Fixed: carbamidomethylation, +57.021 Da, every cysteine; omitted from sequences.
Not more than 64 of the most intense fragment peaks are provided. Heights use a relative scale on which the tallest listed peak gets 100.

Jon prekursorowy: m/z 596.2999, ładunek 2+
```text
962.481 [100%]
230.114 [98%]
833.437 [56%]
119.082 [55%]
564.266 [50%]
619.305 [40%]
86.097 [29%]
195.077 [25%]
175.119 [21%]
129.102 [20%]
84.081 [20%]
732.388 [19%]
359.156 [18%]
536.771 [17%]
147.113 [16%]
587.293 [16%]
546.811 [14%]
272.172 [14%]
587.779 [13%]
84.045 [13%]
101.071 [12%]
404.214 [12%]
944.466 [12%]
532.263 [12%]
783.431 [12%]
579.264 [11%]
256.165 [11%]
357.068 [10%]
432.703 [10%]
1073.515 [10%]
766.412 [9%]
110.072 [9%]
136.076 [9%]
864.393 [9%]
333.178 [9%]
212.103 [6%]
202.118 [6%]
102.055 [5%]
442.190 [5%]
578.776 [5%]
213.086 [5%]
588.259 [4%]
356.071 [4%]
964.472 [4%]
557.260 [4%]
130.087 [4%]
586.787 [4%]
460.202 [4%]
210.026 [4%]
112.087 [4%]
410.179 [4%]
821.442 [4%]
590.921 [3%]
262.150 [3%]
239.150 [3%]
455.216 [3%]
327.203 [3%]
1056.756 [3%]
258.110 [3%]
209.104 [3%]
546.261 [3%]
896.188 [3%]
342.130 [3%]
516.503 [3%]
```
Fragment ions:
147.113	y1 +K
333.178	y3 +GQ(deam)
404.214	y4 +A
619.305	y6 +SQ
732.388	y7 +L
833.437	y8 +T
962.481	y9 +E
230.114	b2 +TQ
359.156	b3 +E
460.202	b4 +T
129.102	y1-18
130.087	y1-17
944.466	y9-18
1073.515	y10-17
536.771	y10-18^2+
212.103	b2-18
213.086	b2-17
342.130	b3-17
442.190	b4-18
202.118	a2
587.293	prec-18^2+
587.779	prec-17^2+
258.110	int(QE)
84.045	imm(E-18)
84.081	imm(K-17)
86.097	imm(L/I)
101.071	imm(Q)
102.055	imm(E)
Possible peptides:
1. TQETLSQAGQ(deam)K, 0.99
Formula: C48H82N14O21 | Calculated mass: 1190.5779 Da | Intensity explained: 62% | Bond coverage: 7 of 10 | Protein match: Tumor protein D54 (TPD52L2, O43399) | Precursor neutral mass: 1190.585 Da | Order not shown by the fragments: T1-Q2, S6-Q7, G9-Q10

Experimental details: This sample is of Homo sapiens origin. Experimental condition: material: glioblastoma cell line cells. MS2 fragmentation method: HCD.